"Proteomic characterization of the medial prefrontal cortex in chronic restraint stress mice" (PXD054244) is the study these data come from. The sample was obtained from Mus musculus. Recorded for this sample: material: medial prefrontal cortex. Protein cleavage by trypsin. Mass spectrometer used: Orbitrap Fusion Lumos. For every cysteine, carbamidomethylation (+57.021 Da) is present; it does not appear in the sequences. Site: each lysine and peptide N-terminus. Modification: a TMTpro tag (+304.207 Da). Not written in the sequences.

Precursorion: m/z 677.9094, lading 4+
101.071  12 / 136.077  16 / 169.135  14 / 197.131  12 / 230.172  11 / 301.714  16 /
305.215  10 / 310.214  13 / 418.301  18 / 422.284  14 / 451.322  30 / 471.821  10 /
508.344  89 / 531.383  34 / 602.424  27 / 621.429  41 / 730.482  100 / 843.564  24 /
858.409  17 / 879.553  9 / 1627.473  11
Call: LIAQIVASDPVLYSEAILGK (0.90)
Mods: only the fixed ones
Elemental formula: C113[13C]14H212N24[15N]4O35
Calculated mass: 2707.6021 Da
Precursor error: +2.4 ppm
Bond coverage: 8 of 19
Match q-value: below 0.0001
Taxon: Mus musculus
Precursor neutral mass: 2707.608 Da
Stretches of unproven order: V6-I17
Marked peaks: 101.071 immonium Q, 136.077 immonium Y, 169.135 int PV-CO, 197.131 int PV, 305.215 tag ion, 310.214 int PVL, 418.301 b1, 451.322 y1, 508.344 y2, 531.383 b2, 602.424 b3, 621.429 y3, 730.482 b4, 843.564 b5